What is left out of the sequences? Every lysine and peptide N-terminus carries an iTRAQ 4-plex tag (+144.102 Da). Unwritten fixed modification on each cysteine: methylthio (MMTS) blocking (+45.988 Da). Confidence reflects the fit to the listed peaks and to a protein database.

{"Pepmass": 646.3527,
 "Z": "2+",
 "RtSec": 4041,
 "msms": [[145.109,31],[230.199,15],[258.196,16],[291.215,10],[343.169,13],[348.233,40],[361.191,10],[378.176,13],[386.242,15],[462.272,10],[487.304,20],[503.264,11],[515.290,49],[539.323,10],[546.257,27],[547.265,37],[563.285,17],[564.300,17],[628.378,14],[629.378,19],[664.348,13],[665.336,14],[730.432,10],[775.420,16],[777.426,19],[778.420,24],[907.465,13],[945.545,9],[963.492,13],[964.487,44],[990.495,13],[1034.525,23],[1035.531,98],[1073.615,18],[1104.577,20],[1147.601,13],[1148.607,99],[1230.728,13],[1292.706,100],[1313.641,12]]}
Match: LAGEITPAGYR
Match probability: 0.99
Not ruled out: -
Modified residues: only the fixed ones | Theoretical neutral mass: 1290.7054 Da | Precursor mass error: -11.2 ppm | Cleavages seen: 5 of 10 | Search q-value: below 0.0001 | Protein: GTP cyclohydrolase FolE2 (folE2, A0A2W1K056) | Protein's organism: Acidithiobacillus ferrooxidans | Measured neutral mass: 1290.691 Da
Interpreted peaks: 145.109 is tag ion, 230.199 is a1, 258.196 is b1, 378.176 is y3-17, 515.290 is b4, 546.257 is y5-17, 563.285 is y5, 628.378 is b5, 664.348 is y6, 777.426 is y7, 963.492 is y9, 1034.525 is y10

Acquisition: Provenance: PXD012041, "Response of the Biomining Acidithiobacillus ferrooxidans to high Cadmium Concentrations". Sample: Acidithiobacillus ferrooxidans ATCC 53993. Sample details: strain: ATCC 53993; material: cells; itraq mix: control (114), adapted to 100 mM CdSO4 (115), 60 min shock in 75 mM CdSO4 (116). Enzyme: trypsin. Instrument used: TripleTOF 5600.